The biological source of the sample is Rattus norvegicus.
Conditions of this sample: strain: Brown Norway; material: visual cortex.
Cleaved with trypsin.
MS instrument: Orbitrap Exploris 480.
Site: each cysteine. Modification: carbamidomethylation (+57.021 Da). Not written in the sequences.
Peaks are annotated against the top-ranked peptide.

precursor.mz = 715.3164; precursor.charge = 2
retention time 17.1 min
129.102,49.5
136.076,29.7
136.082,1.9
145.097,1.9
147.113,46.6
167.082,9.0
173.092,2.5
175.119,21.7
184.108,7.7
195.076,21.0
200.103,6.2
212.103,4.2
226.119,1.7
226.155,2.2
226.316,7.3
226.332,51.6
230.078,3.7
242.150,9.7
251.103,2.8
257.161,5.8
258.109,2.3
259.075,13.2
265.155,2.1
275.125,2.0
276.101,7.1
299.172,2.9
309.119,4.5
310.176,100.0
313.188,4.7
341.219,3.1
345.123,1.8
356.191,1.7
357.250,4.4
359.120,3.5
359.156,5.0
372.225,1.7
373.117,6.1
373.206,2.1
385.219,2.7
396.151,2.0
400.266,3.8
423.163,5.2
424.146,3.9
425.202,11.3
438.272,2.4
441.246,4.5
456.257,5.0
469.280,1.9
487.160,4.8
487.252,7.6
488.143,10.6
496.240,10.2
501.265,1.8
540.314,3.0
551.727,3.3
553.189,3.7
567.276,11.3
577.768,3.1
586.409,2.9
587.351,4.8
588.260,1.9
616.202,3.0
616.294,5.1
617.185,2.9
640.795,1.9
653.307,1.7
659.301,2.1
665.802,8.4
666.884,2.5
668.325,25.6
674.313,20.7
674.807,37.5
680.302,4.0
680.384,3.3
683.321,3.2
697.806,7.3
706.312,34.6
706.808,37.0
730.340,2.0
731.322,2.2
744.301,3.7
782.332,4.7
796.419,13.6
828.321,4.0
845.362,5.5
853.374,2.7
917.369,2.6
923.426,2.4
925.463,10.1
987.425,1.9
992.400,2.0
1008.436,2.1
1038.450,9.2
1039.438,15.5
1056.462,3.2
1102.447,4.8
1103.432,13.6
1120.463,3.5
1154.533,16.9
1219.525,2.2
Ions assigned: [(129.102, "y1-H2O"), (136.076, "Y immonium"), (145.097, "internal-TA-CO"), (147.113, "y1"), (173.092, "internal-TA"), (212.103, "b2-CH4SO"), (230.078, "internal-ND"), (258.109, "internal-AAD"), (259.075, "b2-NH3"), (276.101, "b2"), (310.176, "y2"), (359.120, "internal-NDE"), (359.156, "internal-TAAD"), (372.225, "internal-KTAA"), (373.117, "b3-NH3"), (425.202, "y3"), (487.160, "b4-H2O"), (488.143, "b4-NH3"), (496.240, "y4"), (551.727, "b10-H2O++"), (567.276, "y5"), (577.768, "y10++"), (616.202, "b5-H2O"), (617.185, "b5-NH3"), (668.325, "y6"), (683.321, "precursor-CH4SO++"), (706.312, "precursor-H2O++"), (706.808, "precursor-NH3++"), (744.301, "b6-H2O"), (796.419, "y7"), (917.369, "b8-NH3"), (925.463, "y8"), (987.425, "b9-H2O"), (1056.462, "b10-CH4SO"), (1102.447, "b10-H2O"), (1103.432, "b10-NH3"), (1120.463, "b10"), (1154.533, "y10"), (1219.525, "b11-CH4SO")]
Candidate sequences:
  QM[Oxidation]NDEKTAADYK (almost certain)
Modified residues: oxidation on M2 | Molecular formula: C58H92N16O24S | Precursor mass error: -0.6 ppm | Intensity explained: 57% | Bonds covered: 9 of 11 | Protein: Ubiquitin-like protein NEDD8 (Nedd8, Q71UE8) | Position in protein: 49-60 | Organism: Rattus norvegicus | Measured neutral mass: 1428.618 Da | Residues the ladder does not order: Q1-M2, N3-D4